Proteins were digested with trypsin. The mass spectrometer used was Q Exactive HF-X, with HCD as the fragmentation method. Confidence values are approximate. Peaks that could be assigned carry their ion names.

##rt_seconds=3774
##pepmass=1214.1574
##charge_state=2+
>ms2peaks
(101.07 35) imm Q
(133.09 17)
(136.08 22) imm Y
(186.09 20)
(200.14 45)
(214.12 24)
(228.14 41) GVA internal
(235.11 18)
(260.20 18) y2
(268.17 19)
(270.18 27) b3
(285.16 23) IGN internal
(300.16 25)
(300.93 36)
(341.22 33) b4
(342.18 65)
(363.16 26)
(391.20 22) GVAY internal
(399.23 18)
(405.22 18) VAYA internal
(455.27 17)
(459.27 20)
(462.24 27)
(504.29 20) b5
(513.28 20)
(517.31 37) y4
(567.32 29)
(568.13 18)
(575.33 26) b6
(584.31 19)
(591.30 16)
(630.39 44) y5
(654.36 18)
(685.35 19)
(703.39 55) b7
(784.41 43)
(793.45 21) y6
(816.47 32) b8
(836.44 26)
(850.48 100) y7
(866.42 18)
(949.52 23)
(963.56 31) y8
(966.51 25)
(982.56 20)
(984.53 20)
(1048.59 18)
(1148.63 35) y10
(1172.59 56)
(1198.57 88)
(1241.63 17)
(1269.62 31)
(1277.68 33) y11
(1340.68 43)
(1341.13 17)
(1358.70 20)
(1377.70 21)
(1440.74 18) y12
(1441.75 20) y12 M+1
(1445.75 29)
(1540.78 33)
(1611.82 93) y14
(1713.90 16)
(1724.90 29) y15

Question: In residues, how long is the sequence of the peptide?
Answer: Number of residues: 22.

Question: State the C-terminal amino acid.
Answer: It is lysine (K).

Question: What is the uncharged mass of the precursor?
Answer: Taking the proton mass 1.00728 off the m/z and then multiplying by 2 gives 2426.300 Da.

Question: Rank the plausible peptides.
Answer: IGVAYAQIGNYENAIGYLEQIK, probability 90%

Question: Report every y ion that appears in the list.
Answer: y2, y4, y5, y6, y7, y8, y10, y11, y12, y14 and y15.